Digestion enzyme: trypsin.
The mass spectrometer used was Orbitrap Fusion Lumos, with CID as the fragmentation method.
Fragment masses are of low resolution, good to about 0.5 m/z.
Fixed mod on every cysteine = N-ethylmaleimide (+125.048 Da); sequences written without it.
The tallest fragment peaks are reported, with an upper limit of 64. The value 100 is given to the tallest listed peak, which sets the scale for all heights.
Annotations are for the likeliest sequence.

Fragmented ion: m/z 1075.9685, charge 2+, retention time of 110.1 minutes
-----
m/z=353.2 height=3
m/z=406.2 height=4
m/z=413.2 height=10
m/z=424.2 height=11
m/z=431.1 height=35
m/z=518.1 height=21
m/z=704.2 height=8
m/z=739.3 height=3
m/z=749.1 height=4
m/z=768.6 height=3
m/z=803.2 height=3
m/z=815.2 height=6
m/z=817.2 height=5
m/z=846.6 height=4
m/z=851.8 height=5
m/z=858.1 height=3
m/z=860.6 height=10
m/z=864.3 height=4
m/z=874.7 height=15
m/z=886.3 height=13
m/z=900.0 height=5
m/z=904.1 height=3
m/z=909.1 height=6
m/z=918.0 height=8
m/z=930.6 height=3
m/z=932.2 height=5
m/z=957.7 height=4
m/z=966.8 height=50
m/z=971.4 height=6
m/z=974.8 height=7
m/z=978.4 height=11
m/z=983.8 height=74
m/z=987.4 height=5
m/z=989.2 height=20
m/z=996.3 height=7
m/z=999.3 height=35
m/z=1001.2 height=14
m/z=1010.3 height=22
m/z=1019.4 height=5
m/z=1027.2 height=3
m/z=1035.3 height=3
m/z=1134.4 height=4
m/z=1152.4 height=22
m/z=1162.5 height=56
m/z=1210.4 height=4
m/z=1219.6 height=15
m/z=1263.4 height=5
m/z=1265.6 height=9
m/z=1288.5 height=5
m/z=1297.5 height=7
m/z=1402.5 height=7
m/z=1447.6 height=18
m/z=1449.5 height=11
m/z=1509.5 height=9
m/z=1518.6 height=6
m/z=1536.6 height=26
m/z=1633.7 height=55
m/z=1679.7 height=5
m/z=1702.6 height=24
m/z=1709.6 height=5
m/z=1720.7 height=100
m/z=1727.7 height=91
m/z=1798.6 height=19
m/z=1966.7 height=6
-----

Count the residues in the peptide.
Residue count: 18.

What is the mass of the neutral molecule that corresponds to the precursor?
2149.922 Da [(m/z − 1.00728) × 2].

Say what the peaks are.
ion	m/z
y4	431.1
y5	518.1
y6	704.2
y7	932.2
y8	989.2
y9	1152.4
y10	1265.6
y11	1402.5
y13	1727.7
y13^2	864.3
y14	1798.6
y14^2	900.0
y16	1966.7
y16^2	983.8
b4	353.2
b5	424.2
b8	886.3
b9	999.3
b10	1162.5
b11	1219.6
b12	1447.6
b13	1633.7
b14	1720.7
b16^2	966.8
b17^2	1010.3
y4-H2O	413.2
y13-H2O	1709.6
b5-H2O	406.2
b14-H2O	1702.6

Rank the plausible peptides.
PSPAAPCHLYGCWSPDSI
Certainty: secure
Competing matches: -

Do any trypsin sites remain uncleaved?
The peptide contains none.

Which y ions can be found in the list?
y4, y5, y6, y7, y8, y9, y10, y11, y13, y14 and y16.